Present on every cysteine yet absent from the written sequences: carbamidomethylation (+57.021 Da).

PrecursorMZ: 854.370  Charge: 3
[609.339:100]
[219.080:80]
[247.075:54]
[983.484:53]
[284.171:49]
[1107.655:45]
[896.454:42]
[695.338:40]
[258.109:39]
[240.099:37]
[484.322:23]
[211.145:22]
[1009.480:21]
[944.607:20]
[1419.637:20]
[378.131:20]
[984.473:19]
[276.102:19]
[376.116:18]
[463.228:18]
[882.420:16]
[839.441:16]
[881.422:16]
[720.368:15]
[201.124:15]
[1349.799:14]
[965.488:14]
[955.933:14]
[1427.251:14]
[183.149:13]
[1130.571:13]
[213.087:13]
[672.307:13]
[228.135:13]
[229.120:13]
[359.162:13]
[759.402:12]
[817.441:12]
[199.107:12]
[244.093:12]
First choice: DMEQFFDDLSDSFSGTEPEVHK picked at isotope +1
Reliability: high
Modified residues: none
Molecular formula: C111H158N26O42S
Theoretical neutral mass: 2559.0748 Da
Share of listed intensity explained: 60%
Bonds covered: 8 of 21
Protein's organism: Homo sapiens
Peak annotations:
[609.339:100] y5
[219.080:80] a2
[247.075:54] b2
[983.484:53] y9
[284.171:49] y2
[1107.655:45] ?
[896.454:42] y8
[695.338:40] ?
[258.109:39] int. EQ
[240.099:37] int. EQ-H2O
[484.322:23] ?
[211.145:22] ?
[1009.480:21] ?
[944.607:20] ?
[1419.637:20] y13
[378.131:20] int. FDD
[984.473:19] ?
[276.102:19] ?
[376.116:18] b3
[463.228:18] int. PEVH
[882.420:16] ?
[839.441:16] y7
[881.422:16] ?
[720.368:15] y6-H2O
[201.124:15] int. LS
[1349.799:14] ?
[965.488:14] y9-H2O
[955.933:14] ?
[1427.251:14] ?
[183.149:13] ?
[1130.571:13] ?
[213.087:13] ?
[672.307:13] ?
[228.135:13] ?
[229.120:13] int. DL
[359.162:13] ?
[759.402:12] ?
[817.441:12] ?
[199.107:12] ?
[244.093:12] ?

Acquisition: Biological source: Homo sapiens. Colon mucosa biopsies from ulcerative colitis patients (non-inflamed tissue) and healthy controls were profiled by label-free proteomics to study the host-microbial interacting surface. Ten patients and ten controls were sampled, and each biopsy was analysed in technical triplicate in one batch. Sample conditions: material: colon mucosa biopsy (sigmoid); clinical group: healthy control; method: nanoLC C18, Q Exactive Plus, positive DDA, label-free. The digest was prepared with trypsin. Frag. method: HCD.